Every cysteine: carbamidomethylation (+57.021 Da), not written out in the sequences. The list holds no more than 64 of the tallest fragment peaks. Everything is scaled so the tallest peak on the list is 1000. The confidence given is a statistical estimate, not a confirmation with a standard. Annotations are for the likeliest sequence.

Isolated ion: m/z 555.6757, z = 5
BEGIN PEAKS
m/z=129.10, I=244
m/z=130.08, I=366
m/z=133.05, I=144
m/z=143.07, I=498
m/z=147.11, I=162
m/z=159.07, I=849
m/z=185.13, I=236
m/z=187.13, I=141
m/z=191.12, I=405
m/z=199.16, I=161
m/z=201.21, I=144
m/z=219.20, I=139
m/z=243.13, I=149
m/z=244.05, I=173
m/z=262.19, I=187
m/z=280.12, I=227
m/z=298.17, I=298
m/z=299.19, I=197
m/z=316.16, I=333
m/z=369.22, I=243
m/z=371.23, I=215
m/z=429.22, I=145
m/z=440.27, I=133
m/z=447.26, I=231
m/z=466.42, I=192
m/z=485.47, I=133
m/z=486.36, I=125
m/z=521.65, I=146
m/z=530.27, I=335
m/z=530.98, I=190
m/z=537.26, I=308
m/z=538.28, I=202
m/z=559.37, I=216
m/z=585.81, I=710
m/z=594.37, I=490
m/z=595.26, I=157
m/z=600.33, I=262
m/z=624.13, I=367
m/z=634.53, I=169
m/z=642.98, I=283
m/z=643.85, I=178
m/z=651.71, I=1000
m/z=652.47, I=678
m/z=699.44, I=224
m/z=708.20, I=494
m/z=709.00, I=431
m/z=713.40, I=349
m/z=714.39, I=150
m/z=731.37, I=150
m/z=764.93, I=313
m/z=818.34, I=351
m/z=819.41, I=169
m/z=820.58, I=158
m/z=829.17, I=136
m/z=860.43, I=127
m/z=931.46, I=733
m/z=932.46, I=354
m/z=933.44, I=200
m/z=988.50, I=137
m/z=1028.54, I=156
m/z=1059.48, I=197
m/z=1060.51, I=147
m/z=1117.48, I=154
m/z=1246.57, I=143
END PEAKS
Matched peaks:
- y1, 147.11
- y2, 262.19
- y4, 447.26
- y5, 594.37
- y6, 731.37
- y7, 860.43
- y8, 988.50
- y9, 1059.48
- y9^2, 530.27
- y12^2, 708.20
- y13^2, 764.93
- b2, 219.20
- b8, 818.34
- b9, 931.46
- b9^2, 466.42
- b10, 1117.48
- b10^2, 559.37
- b11, 1246.57
- b11^2, 624.13
- y1-H2O, 129.10
- y2-H2O, 244.05
- y4-H2O, 429.22
- a2, 191.12
- imm W, 159.07
- y5 13C, 595.26
- b8 13C, 819.41
- b9 13C, 932.46
- y9 13C, 1060.51
Leading candidate: SMGGKEDLIWELLNQ(deam)AQEHFGKDK
Estimated confidence: 55%
Could also be: SMGGKEDLIWELLN(deam)QAQEHFGKDK - 40%
Protein: Serotransferrin (TF, P02787); Protein positions: 274-297; Species: Homo sapiens; Measured neutral mass: 2773.342 Da

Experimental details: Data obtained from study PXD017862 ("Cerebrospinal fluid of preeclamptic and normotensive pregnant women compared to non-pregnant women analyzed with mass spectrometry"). Source species: Homo sapiens. Experimental condition: material: cerebrospinal fluid. Digestion: trypsin. Spectra were recorded on Orbitrap Fusion Lumos using HCD fragmentation. MS2 resolution: low (0.5 m/z tolerance).